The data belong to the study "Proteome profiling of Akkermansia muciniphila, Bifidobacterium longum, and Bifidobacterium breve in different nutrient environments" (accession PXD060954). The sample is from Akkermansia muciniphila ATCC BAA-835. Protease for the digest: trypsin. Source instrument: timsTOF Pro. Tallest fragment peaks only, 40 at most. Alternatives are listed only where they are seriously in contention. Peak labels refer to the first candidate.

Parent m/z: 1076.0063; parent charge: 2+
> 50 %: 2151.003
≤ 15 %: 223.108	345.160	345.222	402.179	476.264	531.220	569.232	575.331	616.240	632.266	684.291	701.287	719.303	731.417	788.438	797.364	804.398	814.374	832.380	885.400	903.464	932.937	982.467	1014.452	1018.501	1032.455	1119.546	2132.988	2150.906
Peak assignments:
y3+ 345.22
b4+ 402.18
y4+ 476.26
b5+ 531.22
y5+ 575.33
b6+ 632.27
b7-H2O+ 701.29
b7+ 719.30
y7+ 731.42
y8+ 788.44
b8-H2O+ 814.37
b8+ 832.38
b9-H2O+ 885.40
y9+ 903.46
b10-H2O+ 1014.45
y10+ 1018.50
b10+ 1032.46
y11+ 1119.55
parent+ 2151.00
Peptide call: GMVNETSIAETDN[Deamidated]GGVVMVAR 99%
PTMs: deamidation on N13
Formula: C87H147N25O34S2
Mass error: -0.1 ppm
Matched intensity: 87%
Cleavages seen: 13 of 20
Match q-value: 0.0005
Protein: exo-alpha-sialidase (Amuc_0625, B2UPI5)
Taxon: Akkermansia muciniphila
Neutral mass: 2149.998 Da